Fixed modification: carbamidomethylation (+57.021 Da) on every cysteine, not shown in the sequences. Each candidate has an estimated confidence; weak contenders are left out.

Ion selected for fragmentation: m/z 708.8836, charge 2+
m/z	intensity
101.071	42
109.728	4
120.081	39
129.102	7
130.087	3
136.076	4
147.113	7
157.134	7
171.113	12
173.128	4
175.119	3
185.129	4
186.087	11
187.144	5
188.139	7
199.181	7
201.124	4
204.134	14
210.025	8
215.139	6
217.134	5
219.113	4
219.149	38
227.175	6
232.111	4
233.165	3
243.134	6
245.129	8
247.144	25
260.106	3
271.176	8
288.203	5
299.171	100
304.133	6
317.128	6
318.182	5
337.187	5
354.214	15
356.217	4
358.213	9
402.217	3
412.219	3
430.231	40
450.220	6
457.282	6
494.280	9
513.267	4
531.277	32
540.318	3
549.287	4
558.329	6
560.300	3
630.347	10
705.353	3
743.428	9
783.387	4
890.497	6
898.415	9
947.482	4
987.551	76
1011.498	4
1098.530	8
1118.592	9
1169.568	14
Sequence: LGQMPFLVTPEGK
Certainty: 70%
Alternatives: LGQMPFIVTPEGK (prob. 25%)
Mass alone cannot separate the I and L versions.
Measured neutral mass: 1415.753 Da
Explained peaks for the leading candidate: 147.113 = y1; 204.134 = y2; 430.231 = y4; 531.277 = y5; 630.347 = y6; 743.428 = y7; 890.497 = y8; 494.280 = y9++; 1118.592 = y10; 171.113 = b2; 299.171 = b3; 129.102 = y1-H2O; 130.087 = y1-NH3; 412.219 = y4-H2O; 513.267 = y5-H2O; 271.176 = a3; 173.128 = internal VT-CO; 186.087 = internal GQ; 201.124 = internal VT; 217.134 = internal PF-CO; 232.111 = internal QM-CO; 245.129 = internal PF; 260.106 = internal QM; 317.128 = internal GQM; 358.213 = internal PFL; 457.282 = internal PFLV; 558.329 = internal PFLVT; 101.071 = Q immonium; 120.081 = F immonium

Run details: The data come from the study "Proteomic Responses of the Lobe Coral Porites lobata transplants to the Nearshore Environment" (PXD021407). The analysed material came from Porites lobata. Recorded for this sample: material: coral fragment; extract: host S9 post-mitochondrial protein fraction, tryptic digest. Enzymatic digestion was performed using trypsin. Peptides were fragmented with HCD and the spectra were recorded on Q Exactive.